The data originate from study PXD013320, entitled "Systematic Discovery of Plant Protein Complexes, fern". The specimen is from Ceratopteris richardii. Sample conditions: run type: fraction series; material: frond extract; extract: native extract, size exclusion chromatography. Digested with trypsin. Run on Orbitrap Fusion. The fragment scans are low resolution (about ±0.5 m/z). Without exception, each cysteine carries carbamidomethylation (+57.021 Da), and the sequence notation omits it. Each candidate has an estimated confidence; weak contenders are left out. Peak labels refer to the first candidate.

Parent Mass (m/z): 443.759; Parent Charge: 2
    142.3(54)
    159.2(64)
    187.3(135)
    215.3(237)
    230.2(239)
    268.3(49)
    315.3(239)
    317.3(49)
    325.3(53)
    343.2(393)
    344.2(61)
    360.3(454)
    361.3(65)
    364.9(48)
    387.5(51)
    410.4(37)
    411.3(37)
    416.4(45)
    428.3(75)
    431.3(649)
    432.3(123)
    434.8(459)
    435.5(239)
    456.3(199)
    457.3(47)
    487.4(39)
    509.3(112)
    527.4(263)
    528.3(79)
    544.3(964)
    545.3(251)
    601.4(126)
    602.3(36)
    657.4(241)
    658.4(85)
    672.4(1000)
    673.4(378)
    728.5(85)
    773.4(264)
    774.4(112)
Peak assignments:
y3: 360.3
y4: 431.3
y5: 544.3
y6: 657.4
y7: 728.5
y7++: 364.9
b2: 159.2
b3: 230.2
b4: 343.2
b5: 456.3
b6: 527.4
b4-H2O: 325.3
b6-H2O: 509.3
a5: 428.3
parent-H2O++: 434.8
y3 13C: 361.3
y4 13C: 432.3
b5 13C: 457.3
b6 13C: 528.3
y5 13C: 545.3
y6 13C: 658.4
Match: TGAILAGQR
Confidence in the match: 99%
Lower-ranked matches: -
Modified residues: none | Monoisotopic mass: 885.5032 Da | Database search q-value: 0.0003 | Protein: FAD-binding FR-type domain-containing protein (KP509_08G048700, A0A8T2UAA9) | Position in protein: 286-294 | Taxon: Ceratopteris richardii